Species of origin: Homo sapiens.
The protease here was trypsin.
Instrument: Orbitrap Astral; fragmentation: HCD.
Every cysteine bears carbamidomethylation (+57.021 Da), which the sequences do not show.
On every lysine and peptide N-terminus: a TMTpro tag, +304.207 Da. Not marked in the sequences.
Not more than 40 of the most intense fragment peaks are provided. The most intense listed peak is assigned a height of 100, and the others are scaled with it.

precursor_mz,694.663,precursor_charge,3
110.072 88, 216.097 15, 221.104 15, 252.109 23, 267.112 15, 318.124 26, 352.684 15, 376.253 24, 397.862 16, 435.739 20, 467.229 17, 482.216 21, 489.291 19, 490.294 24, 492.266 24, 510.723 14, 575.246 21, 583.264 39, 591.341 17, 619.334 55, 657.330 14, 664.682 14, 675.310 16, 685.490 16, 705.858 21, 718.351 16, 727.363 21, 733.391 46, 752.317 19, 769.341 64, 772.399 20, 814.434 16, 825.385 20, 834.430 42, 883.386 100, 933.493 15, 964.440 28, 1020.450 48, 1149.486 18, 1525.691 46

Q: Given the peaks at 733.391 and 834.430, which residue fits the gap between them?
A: The observed gap, 101.039, agrees with the residue mass of threonine (T), 101.048.

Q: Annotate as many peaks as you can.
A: 482.216 [y3 +FCR], 583.264 [y4 +T], 769.341 [y5 +W], 883.386 [y6 +N], 1020.450 [y7 +H], 510.723 [y7^2], 1149.486 [y8 +E], 575.246 [y8^2], 675.310 [y10^2 +TV], 376.253 [b1 +A], 490.294 [b2 +N], 619.334 [b3 +E], 733.391 [b4 +N], 834.430 [b5 +T], 933.493 [b6 +V], 657.330 [b9^2 +EHN], 318.124 [y2-17], 752.317 [y5-17], 591.341 [a3], 216.097 [internal NT], 252.109 [internal HN], 110.072 [immonium H]

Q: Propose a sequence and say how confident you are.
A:
- ANENTVEHNWTFCR (confidence 0.99)

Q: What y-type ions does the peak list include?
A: y3, y4, y5, y6, y7, y8 and y10.

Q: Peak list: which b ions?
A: b1, b2, b3, b4, b5, b6 and b9.